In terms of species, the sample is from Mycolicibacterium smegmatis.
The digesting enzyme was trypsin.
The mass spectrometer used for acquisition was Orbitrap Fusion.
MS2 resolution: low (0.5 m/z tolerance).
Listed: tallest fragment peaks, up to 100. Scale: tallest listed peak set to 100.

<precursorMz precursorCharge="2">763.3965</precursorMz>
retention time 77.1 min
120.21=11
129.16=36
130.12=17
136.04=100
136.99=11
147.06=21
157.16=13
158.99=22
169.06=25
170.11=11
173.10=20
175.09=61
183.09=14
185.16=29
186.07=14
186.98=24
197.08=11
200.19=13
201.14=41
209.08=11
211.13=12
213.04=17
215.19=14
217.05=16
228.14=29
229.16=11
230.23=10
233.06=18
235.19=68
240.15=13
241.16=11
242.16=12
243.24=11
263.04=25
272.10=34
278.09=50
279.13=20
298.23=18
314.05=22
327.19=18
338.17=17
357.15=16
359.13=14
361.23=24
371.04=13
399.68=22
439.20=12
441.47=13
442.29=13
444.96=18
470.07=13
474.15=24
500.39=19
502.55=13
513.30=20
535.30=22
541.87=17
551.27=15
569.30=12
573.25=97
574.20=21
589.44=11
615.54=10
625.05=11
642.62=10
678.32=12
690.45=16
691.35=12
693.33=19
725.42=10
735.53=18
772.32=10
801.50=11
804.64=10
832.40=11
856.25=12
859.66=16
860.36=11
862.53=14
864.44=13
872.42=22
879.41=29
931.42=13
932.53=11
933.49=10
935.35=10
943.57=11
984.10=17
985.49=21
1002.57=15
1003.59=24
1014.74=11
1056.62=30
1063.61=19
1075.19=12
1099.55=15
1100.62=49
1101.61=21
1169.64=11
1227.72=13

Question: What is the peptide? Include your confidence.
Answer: VGAEIAIALDPDADR (confidence 0.99)

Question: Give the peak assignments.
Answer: {"a2": 129.16, "b2 or y1-18": 157.16, "y1": 175.09, "a3": 200.19, "b3": 228.14, "y2-18": 272.10, "b4": 357.15, "y3": 361.23, "a5": 442.29, "a6": 513.30, "y5": 573.25, "y5 iso1": 574.20, "b8": 725.42, "y7": 801.50, "y8": 872.42, "y9": 985.49, "y10": 1056.62, "y11": 1169.64}